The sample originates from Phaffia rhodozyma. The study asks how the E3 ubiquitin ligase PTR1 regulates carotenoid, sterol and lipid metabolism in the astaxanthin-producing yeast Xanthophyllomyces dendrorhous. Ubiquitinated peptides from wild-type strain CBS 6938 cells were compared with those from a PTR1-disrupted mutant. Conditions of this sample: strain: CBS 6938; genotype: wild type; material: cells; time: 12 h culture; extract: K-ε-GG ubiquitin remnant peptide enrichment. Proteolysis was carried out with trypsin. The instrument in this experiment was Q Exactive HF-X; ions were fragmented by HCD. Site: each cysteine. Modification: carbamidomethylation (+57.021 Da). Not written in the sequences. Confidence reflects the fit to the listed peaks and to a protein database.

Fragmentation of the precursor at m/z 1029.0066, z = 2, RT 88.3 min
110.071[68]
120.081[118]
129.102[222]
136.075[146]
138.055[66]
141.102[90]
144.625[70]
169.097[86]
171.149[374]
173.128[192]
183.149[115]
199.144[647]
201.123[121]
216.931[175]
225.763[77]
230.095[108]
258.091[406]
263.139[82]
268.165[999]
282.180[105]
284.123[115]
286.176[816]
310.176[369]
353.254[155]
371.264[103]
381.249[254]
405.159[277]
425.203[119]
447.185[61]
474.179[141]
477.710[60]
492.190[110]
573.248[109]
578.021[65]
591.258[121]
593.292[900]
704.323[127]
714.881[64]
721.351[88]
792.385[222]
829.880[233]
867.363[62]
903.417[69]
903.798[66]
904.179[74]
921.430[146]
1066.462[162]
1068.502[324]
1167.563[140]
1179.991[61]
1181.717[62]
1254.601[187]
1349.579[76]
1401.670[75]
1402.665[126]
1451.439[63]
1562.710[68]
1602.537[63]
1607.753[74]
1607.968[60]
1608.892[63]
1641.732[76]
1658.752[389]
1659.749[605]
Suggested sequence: VVSLPCFSVFEAQPADYK, 0.99
Calculated monoisotopic mass: 2055.9976 Da
Error: +0.5 ppm
Protein: Transketolase (A0A0F7SRS6)
Residues: 583-600
Neutral mass: 2055.999 Da
Order not fixed by the main ion series: P5-C6, P14-A15, Y17-K18
Peak identities: 120.08 is imm(F), 129.10 is y1-H2O, 136.08 is imm(Y), 141.10 is internal PA-CO, 169.10 is internal PA, 171.15 is a2, 173.13 is internal SL-CO, 199.14 is b2, 201.12 is internal SL, 230.10 is internal PC-CO, 258.09 is internal PC, 268.17 is b3-H2O, 284.12 is internal PAD, 286.18 is b3, 310.18 is y2, 381.25 is b4-H2O, 405.16 is internal PCF, 425.20 is y3, 447.19 is internal PADY, 492.19 is internal PCFS, 591.26 is internal PCFSV, 593.29 is y5, 704.32 is y6-NH3, 721.35 is y6, 792.39 is y7, 829.88 is y14^2, 903.42 is y8-H2O, 921.43 is y8, 1068.50 is y9, 1167.56 is y10, 1254.60 is y11, 1401.67 is y12, 1402.67 is y12 M+1, 1641.73 is y14-NH3, 1658.75 is y14, 1659.75 is y14 M+1